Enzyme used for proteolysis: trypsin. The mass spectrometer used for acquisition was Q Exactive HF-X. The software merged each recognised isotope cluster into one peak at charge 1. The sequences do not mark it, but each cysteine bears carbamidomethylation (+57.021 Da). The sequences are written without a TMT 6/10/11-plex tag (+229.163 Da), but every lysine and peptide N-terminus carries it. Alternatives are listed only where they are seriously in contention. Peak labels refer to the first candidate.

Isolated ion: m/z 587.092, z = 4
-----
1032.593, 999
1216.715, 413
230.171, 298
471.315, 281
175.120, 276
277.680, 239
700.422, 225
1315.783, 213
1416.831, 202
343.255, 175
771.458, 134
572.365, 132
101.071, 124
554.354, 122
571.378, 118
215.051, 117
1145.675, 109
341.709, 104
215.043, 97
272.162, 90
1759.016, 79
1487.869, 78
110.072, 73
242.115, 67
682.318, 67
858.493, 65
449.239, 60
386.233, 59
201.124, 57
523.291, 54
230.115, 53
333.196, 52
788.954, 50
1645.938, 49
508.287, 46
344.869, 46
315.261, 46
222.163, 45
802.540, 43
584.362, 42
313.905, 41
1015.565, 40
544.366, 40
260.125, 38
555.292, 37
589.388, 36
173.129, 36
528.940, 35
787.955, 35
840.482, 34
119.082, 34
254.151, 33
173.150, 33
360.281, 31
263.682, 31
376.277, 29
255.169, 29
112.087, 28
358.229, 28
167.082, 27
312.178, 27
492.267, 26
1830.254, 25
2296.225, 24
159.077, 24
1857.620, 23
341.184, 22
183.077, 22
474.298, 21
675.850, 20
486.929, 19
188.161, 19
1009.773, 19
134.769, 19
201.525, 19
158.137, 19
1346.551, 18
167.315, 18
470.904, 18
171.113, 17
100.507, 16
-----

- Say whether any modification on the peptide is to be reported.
  Nope.

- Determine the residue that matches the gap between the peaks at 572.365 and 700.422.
  The gap is 128.057, which matches glutamine (Q), residue mass 128.059.

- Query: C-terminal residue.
  The residue is arginine (R).

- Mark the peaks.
  m/z 175.12: y1 +R
m/z 312.18: y2 +H
m/z 449.24: y3 +H
m/z 1032.59: y6 +PKE
m/z 344.87: y6+++
m/z 1145.68: y7 +I
m/z 1216.72: y8 +A
m/z 1315.78: y9 +V
m/z 1416.83: y10 +T
m/z 1487.87: y11 +A
m/z 787.96: y12++ +S
m/z 1645.94: y13 +A
m/z 343.26: b1 +L
m/z 471.32: b2 +Q
m/z 572.37: b3 +T
m/z 700.42: b4 +Q
m/z 771.46: b5 +A
m/z 858.49: b6 +S
m/z 1015.57: y6-NH3
m/z 508.29: y6-NH3++
m/z 554.35: b3-H2O
m/z 840.48: b6-H2O
m/z 315.26: a1
m/z 544.37: a3
m/z 159.08: int(AS)
m/z 171.11: int(VA)
m/z 173.13: int(TV-CO)
m/z 201.12: int(TV)
m/z 230.12: int(QT)
m/z 242.12: int(SAT-H2O)
m/z 254.15: int(ATV-H2O)
m/z 260.13: int(SAT)
m/z 272.16: int(ATV)
m/z 584.36: int(PKE)
m/z 101.07: immonium Q
m/z 110.07: immonium H
m/z 112.09: immonium R-NH3
m/z 230.17: intact tag

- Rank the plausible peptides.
  LQTQASATVAIPKEHHR
Posterior probability: 99%
Other contenders: -

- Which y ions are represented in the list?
  y1, y2, y3, y6, y7, y8, y9, y10, y11, y12 and y13.

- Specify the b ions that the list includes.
  b1, b2, b3, b4, b5 and b6.

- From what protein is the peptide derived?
  Vigilin (HDLBP, Q00341), residues 147 to 163.